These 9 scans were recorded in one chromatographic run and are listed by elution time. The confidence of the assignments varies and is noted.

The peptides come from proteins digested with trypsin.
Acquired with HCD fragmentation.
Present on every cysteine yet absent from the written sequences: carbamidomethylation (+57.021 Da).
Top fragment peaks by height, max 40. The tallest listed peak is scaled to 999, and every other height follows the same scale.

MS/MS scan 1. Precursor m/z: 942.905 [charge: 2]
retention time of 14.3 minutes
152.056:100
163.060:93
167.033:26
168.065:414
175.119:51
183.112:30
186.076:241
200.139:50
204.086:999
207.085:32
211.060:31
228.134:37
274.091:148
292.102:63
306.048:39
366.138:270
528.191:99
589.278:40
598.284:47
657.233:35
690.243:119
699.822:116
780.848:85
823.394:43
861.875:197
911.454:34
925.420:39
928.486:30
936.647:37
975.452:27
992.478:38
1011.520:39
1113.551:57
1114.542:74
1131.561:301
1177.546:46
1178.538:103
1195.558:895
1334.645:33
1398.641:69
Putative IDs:
1. QVVENM(+15.99)TR, glycosylated (about 892 Da of glycan, composition uncertain) (high, 90%)
Identified fragments:
168.065,oxonium HexNAc-2H2O
175.119,y1
186.076,oxonium HexNAc-H2O
200.139,a2
204.086,oxonium HexNAc
228.134,b2
366.138,oxonium HexHexNAc
528.191,oxonium Hex2HexNAc
598.284,Y1(2+)
699.822,Y2(2+)
780.848,Y3(2+)
861.875,Y4(2+)
992.478,Y0
1195.558,Y1
1398.641,Y2

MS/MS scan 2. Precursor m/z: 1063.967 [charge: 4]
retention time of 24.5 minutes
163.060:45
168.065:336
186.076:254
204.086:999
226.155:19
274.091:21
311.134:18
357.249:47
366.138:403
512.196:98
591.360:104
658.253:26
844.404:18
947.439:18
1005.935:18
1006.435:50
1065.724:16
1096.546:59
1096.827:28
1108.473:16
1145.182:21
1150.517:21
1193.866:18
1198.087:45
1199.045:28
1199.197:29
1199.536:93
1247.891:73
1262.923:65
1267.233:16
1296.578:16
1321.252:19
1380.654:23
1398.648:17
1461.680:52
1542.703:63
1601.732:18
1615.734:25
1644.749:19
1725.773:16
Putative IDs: no peptide assigned

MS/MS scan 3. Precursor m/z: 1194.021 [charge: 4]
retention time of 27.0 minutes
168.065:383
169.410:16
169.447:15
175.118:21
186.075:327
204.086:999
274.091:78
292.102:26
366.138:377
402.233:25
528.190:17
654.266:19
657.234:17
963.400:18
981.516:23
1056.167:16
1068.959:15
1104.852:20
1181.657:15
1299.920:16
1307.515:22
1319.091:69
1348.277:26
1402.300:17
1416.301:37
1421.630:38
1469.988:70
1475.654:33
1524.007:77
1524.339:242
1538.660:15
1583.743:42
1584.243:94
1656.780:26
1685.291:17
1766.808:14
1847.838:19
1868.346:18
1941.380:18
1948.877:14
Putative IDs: unidentified

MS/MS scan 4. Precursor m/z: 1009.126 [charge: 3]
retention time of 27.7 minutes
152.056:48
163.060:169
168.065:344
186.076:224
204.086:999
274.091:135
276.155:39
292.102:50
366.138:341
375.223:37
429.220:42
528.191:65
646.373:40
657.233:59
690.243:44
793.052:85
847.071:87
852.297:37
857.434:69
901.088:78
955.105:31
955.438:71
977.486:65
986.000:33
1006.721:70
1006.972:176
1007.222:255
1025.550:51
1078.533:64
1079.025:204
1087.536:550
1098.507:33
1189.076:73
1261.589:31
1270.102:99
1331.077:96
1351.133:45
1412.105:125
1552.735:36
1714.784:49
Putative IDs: no peptide assigned

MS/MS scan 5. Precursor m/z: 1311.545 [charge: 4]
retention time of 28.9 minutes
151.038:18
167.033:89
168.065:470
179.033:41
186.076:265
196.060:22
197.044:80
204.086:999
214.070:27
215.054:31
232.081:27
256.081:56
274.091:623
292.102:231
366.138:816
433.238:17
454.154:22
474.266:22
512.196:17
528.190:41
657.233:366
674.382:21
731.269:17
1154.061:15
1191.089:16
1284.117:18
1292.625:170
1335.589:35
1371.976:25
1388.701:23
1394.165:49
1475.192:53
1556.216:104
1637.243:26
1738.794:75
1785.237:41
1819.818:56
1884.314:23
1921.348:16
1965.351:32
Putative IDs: no confident match

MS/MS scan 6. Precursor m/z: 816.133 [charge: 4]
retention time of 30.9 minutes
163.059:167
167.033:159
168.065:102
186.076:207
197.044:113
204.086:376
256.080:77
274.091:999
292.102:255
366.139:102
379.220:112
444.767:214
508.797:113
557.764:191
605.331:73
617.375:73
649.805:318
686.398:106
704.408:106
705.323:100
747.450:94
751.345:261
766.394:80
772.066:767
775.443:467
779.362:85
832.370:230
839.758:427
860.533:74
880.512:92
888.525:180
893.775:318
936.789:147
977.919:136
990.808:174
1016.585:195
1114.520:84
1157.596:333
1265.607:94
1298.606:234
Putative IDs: unknown

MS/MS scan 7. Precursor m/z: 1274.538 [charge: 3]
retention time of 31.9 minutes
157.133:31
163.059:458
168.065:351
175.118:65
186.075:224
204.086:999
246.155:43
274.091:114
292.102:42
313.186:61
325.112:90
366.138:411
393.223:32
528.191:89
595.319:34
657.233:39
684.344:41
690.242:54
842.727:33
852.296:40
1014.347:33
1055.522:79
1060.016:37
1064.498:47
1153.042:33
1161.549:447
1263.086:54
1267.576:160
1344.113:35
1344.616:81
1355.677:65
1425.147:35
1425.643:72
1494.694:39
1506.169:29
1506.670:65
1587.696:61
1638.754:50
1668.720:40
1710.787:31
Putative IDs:
1. ALQWNAGSGGLPENETTFAR, glycosylated (about 1703 Da of glycan, composition uncertain) (high, 90%)
Identified fragments:
157.133,a2
168.065,oxonium HexNAc-2H2O
175.118,y1
186.075,oxonium HexNAc-H2O
204.086,oxonium HexNAc
246.155,y2
313.186,b3
366.138,oxonium HexHexNAc
393.223,y3
528.191,oxonium Hex2HexNAc
595.319,y5
684.344,b6
1055.522,b11
1060.016,Y0(2+)
1064.498,y9
1161.549,Y1(2+)
1263.086,Y2(2+)
1344.113,Y3(2+)
1344.616,Y3(2+) isotope
1425.147,Y4(2+)
1425.643,Y4(2+) isotope
1506.169,Y5(2+)
1506.670,Y5(2+) isotope

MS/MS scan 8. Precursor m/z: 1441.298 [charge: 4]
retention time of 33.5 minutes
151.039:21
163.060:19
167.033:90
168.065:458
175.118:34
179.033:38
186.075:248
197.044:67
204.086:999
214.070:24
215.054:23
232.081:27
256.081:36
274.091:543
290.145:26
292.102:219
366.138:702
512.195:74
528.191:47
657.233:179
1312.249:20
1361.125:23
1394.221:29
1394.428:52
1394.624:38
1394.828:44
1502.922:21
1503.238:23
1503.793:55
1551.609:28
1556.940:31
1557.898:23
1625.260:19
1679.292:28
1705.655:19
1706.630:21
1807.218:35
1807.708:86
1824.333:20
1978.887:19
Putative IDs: not identified

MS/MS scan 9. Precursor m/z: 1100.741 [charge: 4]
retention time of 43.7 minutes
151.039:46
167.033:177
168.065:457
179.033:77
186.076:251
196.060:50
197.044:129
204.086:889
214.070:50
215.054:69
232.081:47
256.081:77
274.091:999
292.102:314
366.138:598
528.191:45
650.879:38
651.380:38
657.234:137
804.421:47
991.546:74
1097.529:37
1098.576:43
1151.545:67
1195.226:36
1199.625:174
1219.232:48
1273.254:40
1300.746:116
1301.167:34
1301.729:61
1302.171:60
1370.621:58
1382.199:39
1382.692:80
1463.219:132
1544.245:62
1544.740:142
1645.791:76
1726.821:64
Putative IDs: none found